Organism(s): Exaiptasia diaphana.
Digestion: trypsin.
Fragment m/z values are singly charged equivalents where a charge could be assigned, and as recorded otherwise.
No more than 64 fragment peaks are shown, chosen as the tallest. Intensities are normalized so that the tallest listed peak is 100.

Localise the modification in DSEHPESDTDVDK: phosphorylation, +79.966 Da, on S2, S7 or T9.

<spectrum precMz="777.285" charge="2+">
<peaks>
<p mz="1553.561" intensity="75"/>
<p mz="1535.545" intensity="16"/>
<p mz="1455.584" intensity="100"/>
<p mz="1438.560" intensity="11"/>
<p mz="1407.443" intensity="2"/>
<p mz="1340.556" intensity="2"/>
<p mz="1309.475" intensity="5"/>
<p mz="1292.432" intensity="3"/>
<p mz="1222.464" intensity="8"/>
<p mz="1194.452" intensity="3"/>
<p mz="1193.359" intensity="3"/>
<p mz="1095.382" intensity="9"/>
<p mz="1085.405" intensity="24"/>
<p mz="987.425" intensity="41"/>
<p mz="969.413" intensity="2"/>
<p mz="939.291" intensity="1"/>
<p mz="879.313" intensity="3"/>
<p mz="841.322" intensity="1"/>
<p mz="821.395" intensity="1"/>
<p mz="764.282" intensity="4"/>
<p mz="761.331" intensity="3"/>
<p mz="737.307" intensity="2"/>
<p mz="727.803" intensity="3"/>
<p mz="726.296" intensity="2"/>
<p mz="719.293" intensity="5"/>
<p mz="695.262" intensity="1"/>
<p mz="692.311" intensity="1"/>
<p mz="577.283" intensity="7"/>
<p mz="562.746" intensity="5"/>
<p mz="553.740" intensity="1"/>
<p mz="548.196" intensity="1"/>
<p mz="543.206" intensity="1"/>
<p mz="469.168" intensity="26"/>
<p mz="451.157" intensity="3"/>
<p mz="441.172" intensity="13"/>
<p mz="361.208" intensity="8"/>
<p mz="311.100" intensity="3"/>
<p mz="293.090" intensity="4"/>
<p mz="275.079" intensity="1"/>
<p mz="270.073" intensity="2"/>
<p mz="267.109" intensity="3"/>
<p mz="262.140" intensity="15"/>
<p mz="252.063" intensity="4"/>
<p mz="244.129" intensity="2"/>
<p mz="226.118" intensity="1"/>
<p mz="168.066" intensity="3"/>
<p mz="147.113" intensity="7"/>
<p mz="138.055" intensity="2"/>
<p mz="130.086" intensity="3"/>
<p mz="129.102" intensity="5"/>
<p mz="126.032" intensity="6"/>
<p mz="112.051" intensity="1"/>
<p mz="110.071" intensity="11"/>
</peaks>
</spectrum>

Placement on S7 fits y5 at 577.283 and y6 at 692.311; placement on T9 does not. The modification must be on S7, not on S2, to fit b4 at 469.168, y9 at 1085.405 and y10 at 1222.464. The answer is S7, corresponding to DSEHPES[+79.9663]DTDVDK.

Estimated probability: 0.99
Assignments:
m/z 110.071: immonium H
m/z 129.102: y1-H2O
m/z 130.086: y1-NH3
m/z 147.113: y1
m/z 244.129: y2-H2O
m/z 262.140: y2
m/z 267.109: internal EH
m/z 361.208: y3
m/z 441.172: a4
m/z 451.157: b4-H2O
m/z 469.168: b4
m/z 543.206: y9++
m/z 562.746: y10-H3PO4++
m/z 577.283: y5
m/z 692.311: y6
m/z 695.262: b6
m/z 761.331: y7-H3PO4
m/z 764.282: b7-H3PO4
m/z 879.313: b8-H3PO4
m/z 987.425: y9-H3PO4
m/z 1085.405: y9
m/z 1095.382: b10-H3PO4
m/z 1193.359: b10
m/z 1194.452: b11-H3PO4
m/z 1222.464: y10
m/z 1292.432: b11
m/z 1309.475: b12-H3PO4
m/z 1340.556: y12-H3PO4
m/z 1553.561: precursor